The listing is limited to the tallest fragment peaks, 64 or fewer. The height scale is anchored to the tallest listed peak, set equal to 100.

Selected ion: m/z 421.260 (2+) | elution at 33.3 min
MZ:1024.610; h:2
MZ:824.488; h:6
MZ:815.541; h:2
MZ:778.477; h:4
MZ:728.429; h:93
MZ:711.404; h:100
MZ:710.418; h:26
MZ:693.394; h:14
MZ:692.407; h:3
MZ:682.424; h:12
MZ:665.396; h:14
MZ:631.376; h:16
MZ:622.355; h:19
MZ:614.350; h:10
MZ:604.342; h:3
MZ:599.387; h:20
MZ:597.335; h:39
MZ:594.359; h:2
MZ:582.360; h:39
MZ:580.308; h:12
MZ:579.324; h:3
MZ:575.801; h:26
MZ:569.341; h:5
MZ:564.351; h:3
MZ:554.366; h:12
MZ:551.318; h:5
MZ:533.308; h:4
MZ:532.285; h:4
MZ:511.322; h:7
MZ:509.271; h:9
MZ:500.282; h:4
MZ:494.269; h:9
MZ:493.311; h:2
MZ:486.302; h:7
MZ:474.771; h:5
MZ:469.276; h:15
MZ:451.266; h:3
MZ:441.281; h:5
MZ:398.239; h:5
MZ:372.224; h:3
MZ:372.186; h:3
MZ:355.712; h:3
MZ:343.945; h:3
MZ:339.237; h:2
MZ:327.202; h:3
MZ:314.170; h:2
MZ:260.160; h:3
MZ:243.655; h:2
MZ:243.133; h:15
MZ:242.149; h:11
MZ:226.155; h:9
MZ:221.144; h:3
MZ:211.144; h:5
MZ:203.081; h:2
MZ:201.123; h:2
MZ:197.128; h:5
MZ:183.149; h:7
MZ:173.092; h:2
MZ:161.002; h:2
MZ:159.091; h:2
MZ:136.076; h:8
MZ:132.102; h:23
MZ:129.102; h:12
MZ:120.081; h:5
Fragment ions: 132.102 -> y1 +L, 260.160 -> y2 +Q, 631.376 -> y6, 728.429 -> y7 +P, 211.144 -> b2 +LP, 339.237 -> b3 +K, 511.322 -> b5 +TA, 582.360 -> b6 +A, 710.418 -> b7 +Q, 355.712 -> b7(2+), 242.149 -> y2-H2O, 243.133 -> y2-NH3, 314.170 -> y3-NH3, 614.350 -> y6-NH3, 711.404 -> y7-NH3, 493.311 -> b5-H2O, 564.351 -> b6-H2O, 692.407 -> b7-H2O, 693.394 -> b7-NH3, 183.149 -> a2, 554.366 -> a6, 682.424 -> a7, 173.092 -> internal TA, 226.155 -> internal PK, 327.202 -> internal PKT, 372.186 -> internal TAAQ, 372.224 -> internal KTAA, 398.239 -> internal PKTA, 469.276 -> internal PKTAA, 597.335 -> internal PKTAAQ
First choice: LPKTAAQL, probability 0.99
Chemical formula: C38H68N10O11
Monoisotopic mass: 840.5069 Da
Share of listed intensity explained: 69%
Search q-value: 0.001
Precursor neutral mass: 840.505 Da
Order not shown by the fragments: T4-A5

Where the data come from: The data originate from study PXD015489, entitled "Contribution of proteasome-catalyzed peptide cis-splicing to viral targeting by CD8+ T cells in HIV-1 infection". Species sampled: Homo sapiens. Sample conditions: strain: C8166; material: T cell line cells; treatment: uninfected; extract: HLA class I-bound peptides (W6/32 immunoprecipitation). No protease step here; the peptides were measured undigested. The measurements were made on Orbitrap Fusion Lumos.